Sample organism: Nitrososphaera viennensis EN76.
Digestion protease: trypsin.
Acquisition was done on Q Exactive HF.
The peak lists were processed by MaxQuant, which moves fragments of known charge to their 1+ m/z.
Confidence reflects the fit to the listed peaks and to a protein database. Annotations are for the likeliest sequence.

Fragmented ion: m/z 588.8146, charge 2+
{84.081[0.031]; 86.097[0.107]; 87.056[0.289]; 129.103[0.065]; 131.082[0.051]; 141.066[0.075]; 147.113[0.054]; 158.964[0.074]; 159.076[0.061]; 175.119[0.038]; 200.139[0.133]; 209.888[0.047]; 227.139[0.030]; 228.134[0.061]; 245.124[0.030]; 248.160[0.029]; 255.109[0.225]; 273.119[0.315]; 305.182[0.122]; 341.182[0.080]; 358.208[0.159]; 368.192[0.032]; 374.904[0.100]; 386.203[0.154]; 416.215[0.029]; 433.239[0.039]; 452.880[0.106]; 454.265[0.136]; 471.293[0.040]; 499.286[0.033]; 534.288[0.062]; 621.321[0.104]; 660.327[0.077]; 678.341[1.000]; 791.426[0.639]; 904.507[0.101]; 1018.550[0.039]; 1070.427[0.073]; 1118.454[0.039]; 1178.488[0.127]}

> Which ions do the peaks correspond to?
y1 +K (147.113) | y2 +T (248.160) | y3 +G (305.182) | y4 +Q (433.239) | y5 +T (534.288) | y6 +S (621.321) | y7 +G (678.341) | y8 +L (791.426) | y9 +L (904.507) | y10 +N (1018.550) | b2 +GT (159.076) | b3 +N (273.119) | b4 +L (386.203) | b5 +L (499.286) | y1-H2O (129.103) | y4-NH3 (416.215) | y7-H2O (660.327) | b2-H2O (141.066) | b3-H2O (255.109) | b4-H2O (368.192) | a2 (131.082) | a3 (245.124) | a4 (358.208) | a5 (471.293) | internal NL-CO (200.139) | internal NL (228.134) | imm. K-NH3 (84.081) | imm. L/I (86.097) | imm. N (87.056)

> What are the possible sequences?
GTNLLGSTQGTK (prob. 99%)